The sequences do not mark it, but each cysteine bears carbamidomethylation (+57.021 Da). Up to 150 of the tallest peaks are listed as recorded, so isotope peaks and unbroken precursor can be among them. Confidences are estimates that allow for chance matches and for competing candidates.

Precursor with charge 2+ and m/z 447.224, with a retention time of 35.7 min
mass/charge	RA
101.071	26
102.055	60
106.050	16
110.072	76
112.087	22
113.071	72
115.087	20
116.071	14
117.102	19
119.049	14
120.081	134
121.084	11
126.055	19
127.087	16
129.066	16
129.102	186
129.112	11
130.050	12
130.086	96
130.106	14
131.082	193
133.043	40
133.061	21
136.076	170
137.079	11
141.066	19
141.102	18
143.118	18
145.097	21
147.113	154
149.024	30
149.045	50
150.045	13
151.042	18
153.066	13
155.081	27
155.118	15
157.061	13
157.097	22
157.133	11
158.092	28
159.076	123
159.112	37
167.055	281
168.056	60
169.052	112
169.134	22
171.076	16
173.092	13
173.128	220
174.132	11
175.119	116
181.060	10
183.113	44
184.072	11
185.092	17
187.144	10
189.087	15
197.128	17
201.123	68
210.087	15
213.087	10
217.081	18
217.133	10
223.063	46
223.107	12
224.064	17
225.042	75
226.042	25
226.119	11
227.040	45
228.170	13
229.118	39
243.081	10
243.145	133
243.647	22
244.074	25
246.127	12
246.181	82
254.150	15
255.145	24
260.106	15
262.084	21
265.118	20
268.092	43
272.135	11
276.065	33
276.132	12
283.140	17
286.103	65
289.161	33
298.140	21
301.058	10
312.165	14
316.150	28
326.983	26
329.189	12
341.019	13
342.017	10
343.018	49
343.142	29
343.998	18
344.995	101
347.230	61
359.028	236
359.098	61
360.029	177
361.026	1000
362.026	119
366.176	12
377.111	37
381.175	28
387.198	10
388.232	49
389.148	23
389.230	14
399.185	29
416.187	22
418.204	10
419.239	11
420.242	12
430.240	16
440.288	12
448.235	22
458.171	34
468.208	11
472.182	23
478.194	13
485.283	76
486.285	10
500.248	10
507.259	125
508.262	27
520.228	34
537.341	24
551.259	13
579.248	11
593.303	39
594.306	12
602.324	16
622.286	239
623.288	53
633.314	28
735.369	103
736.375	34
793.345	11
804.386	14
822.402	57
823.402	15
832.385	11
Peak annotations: y5 622.286, a2 131.082, y1-H2O 129.102, y1 147.113, y4 507.259, b2 159.076, y6 735.369, y1-NH3 130.086, y2 246.181, y3 347.230, y7 822.402, y5 isotope 623.288, imm(C(cam)) 133.043, internal-DCT 377.111, y6 isotope 736.375, internal-SLD 316.150, y4 isotope 508.262, internal-LDC 389.148, internal-SLD-H2O 298.140, b2-H2O 141.066, b3-H2O 254.150, y7 isotope 823.402, y7-H2O 804.386, y2-H2O 228.170
ID: ASLDCTVK
Certainty: high, 99%
Could also be: -
Matched intensity: 24%; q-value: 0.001; Neutral mass: 892.433 Da; Residues the ladder does not order: none

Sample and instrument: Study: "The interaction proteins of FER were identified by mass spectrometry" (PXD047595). Source species: Arabidopsis thaliana. Peptides were generated by digestion with trypsin. These are HCD spectra acquired on Q Exactive Plus.